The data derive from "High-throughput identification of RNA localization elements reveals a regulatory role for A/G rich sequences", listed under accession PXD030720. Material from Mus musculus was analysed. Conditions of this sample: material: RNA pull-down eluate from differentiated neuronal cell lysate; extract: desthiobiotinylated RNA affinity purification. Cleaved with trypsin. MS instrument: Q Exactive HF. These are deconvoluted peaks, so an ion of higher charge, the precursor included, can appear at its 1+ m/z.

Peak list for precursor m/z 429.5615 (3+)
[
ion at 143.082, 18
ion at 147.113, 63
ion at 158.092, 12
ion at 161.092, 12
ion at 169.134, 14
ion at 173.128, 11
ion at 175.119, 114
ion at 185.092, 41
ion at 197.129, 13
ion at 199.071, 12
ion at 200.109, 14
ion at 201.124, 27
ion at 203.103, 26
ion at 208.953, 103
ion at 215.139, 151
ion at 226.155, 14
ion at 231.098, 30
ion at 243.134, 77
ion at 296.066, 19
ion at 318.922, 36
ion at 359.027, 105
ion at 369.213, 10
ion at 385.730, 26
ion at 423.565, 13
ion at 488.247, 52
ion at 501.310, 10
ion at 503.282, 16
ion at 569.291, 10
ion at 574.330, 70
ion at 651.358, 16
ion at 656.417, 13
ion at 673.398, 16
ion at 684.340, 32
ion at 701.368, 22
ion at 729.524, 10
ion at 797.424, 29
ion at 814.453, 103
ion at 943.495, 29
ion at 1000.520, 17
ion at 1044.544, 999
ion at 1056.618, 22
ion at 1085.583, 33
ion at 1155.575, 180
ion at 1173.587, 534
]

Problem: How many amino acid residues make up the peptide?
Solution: Number of residues: 11.

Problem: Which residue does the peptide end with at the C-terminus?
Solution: Arginine, symbol R.

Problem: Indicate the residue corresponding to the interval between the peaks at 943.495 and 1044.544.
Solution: The match is threonine (T): gap 101.049, residue mass 101.048.

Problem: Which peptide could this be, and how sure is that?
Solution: LETELGRPSER 0.99

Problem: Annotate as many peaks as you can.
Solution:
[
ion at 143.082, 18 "?"
ion at 147.113, 63 "?"
ion at 158.092, 12 "y1-17"
ion at 161.092, 12 "?"
ion at 169.134, 14 "?"
ion at 173.128, 11 "?"
ion at 175.119, 114 "y1"
ion at 185.092, 41 "int(PS)"
ion at 197.129, 13 "?"
ion at 199.071, 12 "?"
ion at 200.109, 14 "?"
ion at 201.124, 27 "?"
ion at 203.103, 26 "int(ET-28)"
ion at 208.953, 103 "?"
ion at 215.139, 151 "a2"
ion at 226.155, 14 "?"
ion at 231.098, 30 "int(ET)"
ion at 243.134, 77 "b2"
ion at 296.066, 19 "?"
ion at 318.922, 36 "?"
ion at 359.027, 105 "?"
ion at 369.213, 10 "?"
ion at 385.730, 26 "?"
ion at 423.565, 13 "?"
ion at 488.247, 52 "y4"
ion at 501.310, 10 "?"
ion at 503.282, 16 "?"
ion at 569.291, 10 "?"
ion at 574.330, 70 "?"
ion at 651.358, 16 "?"
ion at 656.417, 13 "?"
ion at 673.398, 16 "?"
ion at 684.340, 32 "y6-17"
ion at 701.368, 22 "y6"
ion at 729.524, 10 "?"
ion at 797.424, 29 "y7-17"
ion at 814.453, 103 "y7"
ion at 943.495, 29 "y8"
ion at 1000.520, 17 "?"
ion at 1044.544, 999 "y9"
ion at 1056.618, 22 "?"
ion at 1085.583, 33 "?"
ion at 1155.575, 180 "y10-18"
ion at 1173.587, 534 "y10"
]